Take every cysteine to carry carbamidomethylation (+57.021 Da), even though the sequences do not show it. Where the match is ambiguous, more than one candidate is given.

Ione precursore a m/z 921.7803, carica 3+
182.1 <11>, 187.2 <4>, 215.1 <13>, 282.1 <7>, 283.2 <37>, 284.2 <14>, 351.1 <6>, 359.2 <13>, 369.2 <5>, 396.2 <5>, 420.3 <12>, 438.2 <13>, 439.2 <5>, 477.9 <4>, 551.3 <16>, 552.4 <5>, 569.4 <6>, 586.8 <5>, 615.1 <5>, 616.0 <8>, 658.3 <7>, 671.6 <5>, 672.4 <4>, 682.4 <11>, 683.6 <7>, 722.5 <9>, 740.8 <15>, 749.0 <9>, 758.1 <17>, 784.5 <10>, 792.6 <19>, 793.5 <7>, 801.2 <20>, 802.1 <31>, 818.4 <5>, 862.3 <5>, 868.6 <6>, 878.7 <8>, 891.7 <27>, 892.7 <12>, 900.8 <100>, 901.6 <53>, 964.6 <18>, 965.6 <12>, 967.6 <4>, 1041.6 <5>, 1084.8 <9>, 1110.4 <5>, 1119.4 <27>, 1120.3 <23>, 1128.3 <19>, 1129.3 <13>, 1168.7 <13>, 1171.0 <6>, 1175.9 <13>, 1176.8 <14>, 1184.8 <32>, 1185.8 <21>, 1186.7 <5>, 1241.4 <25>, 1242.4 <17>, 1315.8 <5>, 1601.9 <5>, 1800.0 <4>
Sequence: RSN[+0.9840]SSGNLHM[+15.9949]AGLTASPTPPSSSIITY
Certainty: 80%
Also possible: RSNSSGN[+0.9840]LHM[+15.9949]AGLTASPTPPSSSIITY [15%]
The peaks do not settle the modification site.
Protein match: Serine/threonine-protein kinase tousled-like 1 (TLK1, Q9UKI8)
Taxon: Homo sapiens
Observed mass: 2762.319 Da
Peak assignments, assuming the first: 182.1 y(1); 283.2 y(2); 396.2 y(3); 964.6 y(9); 359.2 b(3); 477.9 b(9)^2; 551.3 b(10)^2; 586.8 b(11)^2; 722.5 b(14)^2; 758.1 b(15)^2; 1601.9 b(16); 801.2 b(16)^2; 1800.0 b(18); 900.8 b(18)^2; 1084.8 b(22)^2; 1128.3 b(23)^2; 1184.8 b(24)^2; 1241.4 b(25)^2; 749.0 b(15)-H2O^2; 792.6 b(16)-H2O^2; 891.7 b(18)-H2O^2; 1119.4 b(23)-H2O^2; 965.6 y(9) isotope

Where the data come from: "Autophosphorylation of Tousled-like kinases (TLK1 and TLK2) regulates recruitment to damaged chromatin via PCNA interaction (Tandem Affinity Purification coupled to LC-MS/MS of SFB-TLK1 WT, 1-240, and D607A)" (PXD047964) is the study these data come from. The sample is from Homo sapiens. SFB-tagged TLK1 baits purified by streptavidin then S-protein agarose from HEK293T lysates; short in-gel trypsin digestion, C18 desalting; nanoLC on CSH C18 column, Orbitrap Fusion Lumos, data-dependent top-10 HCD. The sample: strain: HEK293T; material: cells; treatment: tandem affinity purification with SFB-TLK1 bait; extract: streptavidin and S-protein affinity purified complexes. The proteins had been digested by trypsin. Analysis was carried out on Orbitrap Fusion Lumos. The fragment scans are low resolution (about ±0.5 m/z).